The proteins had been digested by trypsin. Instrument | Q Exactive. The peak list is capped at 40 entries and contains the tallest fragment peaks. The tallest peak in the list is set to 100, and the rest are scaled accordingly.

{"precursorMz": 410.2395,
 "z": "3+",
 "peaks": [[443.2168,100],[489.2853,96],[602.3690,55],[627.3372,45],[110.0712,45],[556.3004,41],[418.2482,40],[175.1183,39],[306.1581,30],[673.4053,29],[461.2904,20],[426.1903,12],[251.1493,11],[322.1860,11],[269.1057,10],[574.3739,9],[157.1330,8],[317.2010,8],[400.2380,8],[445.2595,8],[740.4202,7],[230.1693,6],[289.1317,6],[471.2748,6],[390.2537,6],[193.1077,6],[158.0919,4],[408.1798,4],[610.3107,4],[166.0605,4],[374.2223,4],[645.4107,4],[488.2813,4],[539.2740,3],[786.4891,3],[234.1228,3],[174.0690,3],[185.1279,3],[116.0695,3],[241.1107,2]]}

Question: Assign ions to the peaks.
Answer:
| m/z | ion |
|---|---|
| 175.1183 | y1 |
| 306.1581 | y2 |
| 443.2168 | y3 |
| 556.3004 | y4 |
| 627.3372 | y5 |
| 740.4202 | y6 |
| 317.2010 | b1 |
| 418.2482 | b2 |
| 489.2853 | b3 |
| 602.3690 | b4 |
| 673.4053 | b5 |
| 786.4891 | b6 |
| 158.0919 | y1-NH3 |
| 289.1317 | y2-NH3 |
| 426.1903 | y3-NH3 |
| 539.2740 | y4-NH3 |
| 610.3107 | y5-NH3 |
| 400.2380 | b2-H2O |
| 471.2748 | b3-H2O |
| 390.2537 | a2 |
| 461.2904 | a3 |
| 574.3739 | a4 |
| 645.4107 | a5 |
| 157.1330 | int(AL-CO) |
| 185.1279 | int(AL) |
| 241.1107 | int(HM-CO) |
| 251.1493 | int(LH) |
| 269.1057 | int(HM) |
| 322.1860 | int(ALH) |
| 110.0712 | imm H |
| 230.1693 | cleaved tag |

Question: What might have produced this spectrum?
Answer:
1) [TMT6plex]-STALALHMR - 99%

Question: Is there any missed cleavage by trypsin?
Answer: Missed cleavages: none.